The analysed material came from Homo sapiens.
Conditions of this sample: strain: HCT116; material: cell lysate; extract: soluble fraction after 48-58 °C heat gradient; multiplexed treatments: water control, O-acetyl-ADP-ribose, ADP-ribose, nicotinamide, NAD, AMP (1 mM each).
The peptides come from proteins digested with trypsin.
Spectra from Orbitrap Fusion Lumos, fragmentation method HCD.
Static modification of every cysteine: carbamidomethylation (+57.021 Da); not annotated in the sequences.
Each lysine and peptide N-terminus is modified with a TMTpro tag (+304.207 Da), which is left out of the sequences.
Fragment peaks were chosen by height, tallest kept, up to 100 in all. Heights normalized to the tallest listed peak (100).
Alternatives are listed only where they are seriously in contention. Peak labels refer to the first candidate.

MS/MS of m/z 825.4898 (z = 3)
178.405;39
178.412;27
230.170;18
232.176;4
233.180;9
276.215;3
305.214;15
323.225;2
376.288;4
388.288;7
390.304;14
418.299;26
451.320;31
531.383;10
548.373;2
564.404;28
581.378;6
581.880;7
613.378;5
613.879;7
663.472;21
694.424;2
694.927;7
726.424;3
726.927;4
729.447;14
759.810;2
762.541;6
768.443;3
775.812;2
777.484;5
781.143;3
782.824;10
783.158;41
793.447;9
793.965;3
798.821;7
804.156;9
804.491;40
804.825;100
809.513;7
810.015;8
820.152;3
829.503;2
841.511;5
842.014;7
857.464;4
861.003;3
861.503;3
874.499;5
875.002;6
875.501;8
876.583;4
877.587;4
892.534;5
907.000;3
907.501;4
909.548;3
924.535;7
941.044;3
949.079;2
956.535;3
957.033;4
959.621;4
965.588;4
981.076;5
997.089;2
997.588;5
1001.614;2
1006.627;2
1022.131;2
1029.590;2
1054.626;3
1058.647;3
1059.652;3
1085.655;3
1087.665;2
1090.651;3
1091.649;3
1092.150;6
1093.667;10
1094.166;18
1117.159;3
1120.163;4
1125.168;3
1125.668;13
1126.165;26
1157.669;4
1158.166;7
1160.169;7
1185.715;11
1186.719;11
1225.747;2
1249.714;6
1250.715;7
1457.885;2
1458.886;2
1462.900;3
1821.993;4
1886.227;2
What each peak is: 451.320 = y1 +K, 564.404 = y2 +L, 663.472 = y3 +V, 762.541 = y4 +V, 876.583 = y5 +N, 1249.714 = y8 +PEM(+15.99), 841.511 = y9^2 +K, 418.299 = b1 +I, 531.383 = b2 +L, 793.447 = b4 +M(+15.99)D, 1225.747 = b5 +K, 613.378 = b5^2, 726.424 = b7^2 +PE, 959.621 = y6-64, 1185.715 = y8-64, 809.513 = y9-64^2, 729.447 = b4-64, 390.304 = a1, 804.156 = precursor-64^3, 305.214 = tag ion, 613.879 = b5^2 13C, 726.927 = b7^2 13C, 810.015 = y9-64^2 13C, 842.014 = y9^2 13C, 877.587 = y5 13C, 1186.719 = y8-64 13C, 1250.715 = y8 13C
Sequence: ILM(+15.99)DKPEM(+15.99)NVVLK, confident
Modifications: oxidation on M3 and oxidation on M8; Precursor error: +0.2 ppm; Cleavages seen: 10 of 12; Protein match: Puromycin-sensitive aminopeptidase (NPEPPS, P55786); Residues: 559-571; Taxon: Homo sapiens; Precursor neutral mass: 2473.448 Da; Residues the ladder does not order: M3-D4, P6-E7